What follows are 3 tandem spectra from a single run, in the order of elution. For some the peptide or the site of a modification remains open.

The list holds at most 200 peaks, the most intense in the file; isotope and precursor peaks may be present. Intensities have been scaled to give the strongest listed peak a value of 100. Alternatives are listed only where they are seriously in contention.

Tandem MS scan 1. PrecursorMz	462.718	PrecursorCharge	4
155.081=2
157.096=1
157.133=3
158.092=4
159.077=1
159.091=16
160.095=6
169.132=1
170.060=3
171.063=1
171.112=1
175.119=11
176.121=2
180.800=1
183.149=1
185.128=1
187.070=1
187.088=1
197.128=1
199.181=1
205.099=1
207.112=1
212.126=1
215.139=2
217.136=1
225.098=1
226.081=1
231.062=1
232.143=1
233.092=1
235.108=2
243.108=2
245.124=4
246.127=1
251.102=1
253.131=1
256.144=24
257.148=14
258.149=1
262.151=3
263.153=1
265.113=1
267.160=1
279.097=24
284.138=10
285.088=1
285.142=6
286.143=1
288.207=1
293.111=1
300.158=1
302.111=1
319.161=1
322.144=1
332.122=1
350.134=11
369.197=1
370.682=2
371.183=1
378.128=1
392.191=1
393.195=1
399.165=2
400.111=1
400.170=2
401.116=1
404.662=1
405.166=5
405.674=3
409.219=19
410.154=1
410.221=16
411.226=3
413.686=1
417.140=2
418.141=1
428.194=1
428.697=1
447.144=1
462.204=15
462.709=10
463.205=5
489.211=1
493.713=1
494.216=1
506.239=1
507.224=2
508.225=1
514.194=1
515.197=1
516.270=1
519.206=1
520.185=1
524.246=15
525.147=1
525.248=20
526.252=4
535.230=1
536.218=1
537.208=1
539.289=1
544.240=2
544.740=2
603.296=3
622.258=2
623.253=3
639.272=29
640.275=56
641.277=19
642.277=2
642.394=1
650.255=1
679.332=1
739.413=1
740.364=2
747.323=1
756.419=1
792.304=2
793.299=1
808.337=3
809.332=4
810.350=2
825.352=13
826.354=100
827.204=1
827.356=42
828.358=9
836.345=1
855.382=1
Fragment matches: 158.09 is y1-NH3 | 175.12 is y1 | 176.12 is y1 iso1 | 225.10 is b3-H2O | 226.08 is b3-NH3 | 232.14 is y2 | 243.11 is b3 | 369.20 is y3 | 370.68 is y6^2 | 371.18 is y6^2 iso1 | 428.19 is y7^2 | 428.70 is y7^2 iso1 | 493.71 is y8^2 | 494.22 is y8^2 iso1 | 516.27 is y4 | 535.23 is y9-H2O^2 | 544.24 is y9^2 | 544.74 is y9^2 iso1 | 603.30 is y5 | 740.36 is y6 | 855.38 is y7
Shortlist:
- NGAYEIITMDHSFHGR (confidence 0.90)

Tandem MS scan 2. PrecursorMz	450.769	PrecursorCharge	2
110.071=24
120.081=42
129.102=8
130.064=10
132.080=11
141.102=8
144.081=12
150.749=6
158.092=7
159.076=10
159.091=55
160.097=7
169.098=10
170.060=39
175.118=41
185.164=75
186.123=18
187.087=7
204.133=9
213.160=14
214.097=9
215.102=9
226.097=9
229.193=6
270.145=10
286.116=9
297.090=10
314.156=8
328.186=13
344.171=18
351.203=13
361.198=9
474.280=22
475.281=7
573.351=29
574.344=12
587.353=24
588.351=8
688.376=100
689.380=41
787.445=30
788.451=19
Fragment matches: 158.09 is y1-NH3 | 159.09 is immonium W | 175.12 is y1 | 185.16 is a2 | 213.16 is b2 | 215.10 is int. VD | 328.19 is b3 | 344.17 is y2-NH3 | 361.20 is y2 | 474.28 is y3 | 475.28 is y3 iso1 | 573.35 is y4 | 688.38 is y5 | 689.38 is y5 iso1 | 787.45 is y6 | 788.45 is y6 iso1
Shortlist:
- IVDVLWR (confidence 0.99)

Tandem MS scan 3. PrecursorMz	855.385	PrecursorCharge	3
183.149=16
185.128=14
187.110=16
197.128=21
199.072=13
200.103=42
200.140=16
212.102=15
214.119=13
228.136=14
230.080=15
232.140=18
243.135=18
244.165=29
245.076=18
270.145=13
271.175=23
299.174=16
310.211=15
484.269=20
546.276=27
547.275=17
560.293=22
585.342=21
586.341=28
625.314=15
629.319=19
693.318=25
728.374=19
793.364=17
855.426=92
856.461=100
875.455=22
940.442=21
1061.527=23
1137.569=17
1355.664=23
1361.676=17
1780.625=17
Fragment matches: 200.10 is b3 | 232.14 is y2 | 271.18 is a4 | 299.17 is b4 | 546.28 is y5 | 547.28 is y5 iso1 | 629.32 is y6-CH4SO | 693.32 is y6 | 875.46 is y8-CH4SO
Shortlist:
- AAGVDEIWC[+57.0215]HSVNDAFVM[+15.9949]GAWGR (confidence 0.60)

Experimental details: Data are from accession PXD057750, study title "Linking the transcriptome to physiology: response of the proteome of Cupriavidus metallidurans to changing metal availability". Sample source (organism): Cupriavidus metallidurans CH34. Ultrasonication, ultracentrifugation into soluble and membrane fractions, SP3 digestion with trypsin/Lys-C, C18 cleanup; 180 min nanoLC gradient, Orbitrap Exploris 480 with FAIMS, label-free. Proteolysis was carried out with trypsin. Fragmentation: HCD; instrument: Orbitrap Exploris 480.